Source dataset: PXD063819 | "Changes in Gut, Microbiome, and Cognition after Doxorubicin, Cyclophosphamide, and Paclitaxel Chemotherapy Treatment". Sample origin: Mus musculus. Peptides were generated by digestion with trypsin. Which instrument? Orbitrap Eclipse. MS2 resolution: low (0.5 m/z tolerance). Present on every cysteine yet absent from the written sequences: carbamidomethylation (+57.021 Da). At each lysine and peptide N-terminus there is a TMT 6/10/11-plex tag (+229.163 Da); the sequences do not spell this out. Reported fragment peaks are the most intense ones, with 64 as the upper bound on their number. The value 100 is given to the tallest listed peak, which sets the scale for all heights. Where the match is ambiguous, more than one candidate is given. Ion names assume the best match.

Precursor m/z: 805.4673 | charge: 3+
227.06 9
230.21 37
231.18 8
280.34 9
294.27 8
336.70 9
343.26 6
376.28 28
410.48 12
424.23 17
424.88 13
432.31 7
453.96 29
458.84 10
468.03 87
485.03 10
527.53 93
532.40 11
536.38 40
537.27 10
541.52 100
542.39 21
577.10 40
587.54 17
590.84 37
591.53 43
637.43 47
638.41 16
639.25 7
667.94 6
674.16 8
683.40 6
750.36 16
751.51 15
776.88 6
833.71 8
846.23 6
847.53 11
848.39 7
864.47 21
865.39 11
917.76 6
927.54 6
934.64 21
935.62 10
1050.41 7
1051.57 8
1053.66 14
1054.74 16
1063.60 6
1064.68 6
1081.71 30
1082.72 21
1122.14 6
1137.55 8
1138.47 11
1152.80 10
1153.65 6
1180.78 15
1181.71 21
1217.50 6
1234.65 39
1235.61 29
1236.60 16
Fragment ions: 376.28: y1+, 536.38: y2+, 637.43: y3+, 750.36: y4+, 864.47: y5+, 1137.55: y7+, 1234.65: y8+, 587.54: b1+, 294.27: b1++, 934.64: b4+, 468.03: b4++, 1081.71: b5+, 541.52: b5++, 1180.78: b6+, 590.84: b6++, 1063.60: b5-H2O+, 674.16: b8-H2O++, 1053.66: a5+, 1152.80: a6+, 847.53: b3+ or y5-NH3+, 537.27: y2+ isotope, 638.41: y3+ isotope, 865.39: y5+ isotope, 935.62: b4+ isotope, 1082.72: b5+ isotope, 1235.61: y8+ isotope
Best match: KLFSFVPSWNLTCK - 99%
Formula: C106[13C]12H183N22[15N]3O26S
Theoretical neutral mass: 2413.3800 Da
Error: +0.0 ppm
Share of listed intensity explained: 54%
Cleavages seen: 10 of 13
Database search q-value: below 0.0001
From protein: Apoptosis-associated speck-like protein containing a CARD (Pycard, Q9EPB4)
Residues: 159-172
Measured neutral mass: 2413.380 Da
Residues the ladder does not order: L2-S4, S8-W9